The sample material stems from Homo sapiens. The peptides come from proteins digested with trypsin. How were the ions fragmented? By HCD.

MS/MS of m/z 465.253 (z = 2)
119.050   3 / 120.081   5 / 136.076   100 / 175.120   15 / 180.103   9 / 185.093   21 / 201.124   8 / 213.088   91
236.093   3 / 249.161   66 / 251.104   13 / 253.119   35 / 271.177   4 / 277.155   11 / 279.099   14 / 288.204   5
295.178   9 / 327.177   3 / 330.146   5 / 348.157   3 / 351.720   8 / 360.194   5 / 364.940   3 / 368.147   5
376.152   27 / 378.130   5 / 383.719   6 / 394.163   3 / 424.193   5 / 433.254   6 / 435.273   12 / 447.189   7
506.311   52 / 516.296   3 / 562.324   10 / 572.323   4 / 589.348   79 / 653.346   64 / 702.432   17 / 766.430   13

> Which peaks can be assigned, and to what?
y1 175.120, y2 288.204, y3 435.273, y4 506.311, y5 653.346, y5²⁺ 327.177, y6 766.430, y6²⁺ 383.719, b2 277.155, b3 424.193, y2-NH3 271.177, y5-CH4SO 589.348, y5-CH4SO²⁺ 295.178, y6-CH4SO 702.432, y6-CH4SO²⁺ 351.720, b3-CH4SO 360.194, a2 249.161, precursor-CH4SO²⁺ 433.254, imm. F 120.081, imm. Y 136.076

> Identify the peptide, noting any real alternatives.
1. YLM(+15.99)AFLR	0.99

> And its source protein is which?
Inositol polyphosphate 5-phosphatase OCRL (OCRL, Q01968), residues 838 to 844 (shared; other genes: 1).

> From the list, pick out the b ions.
b2 and b3.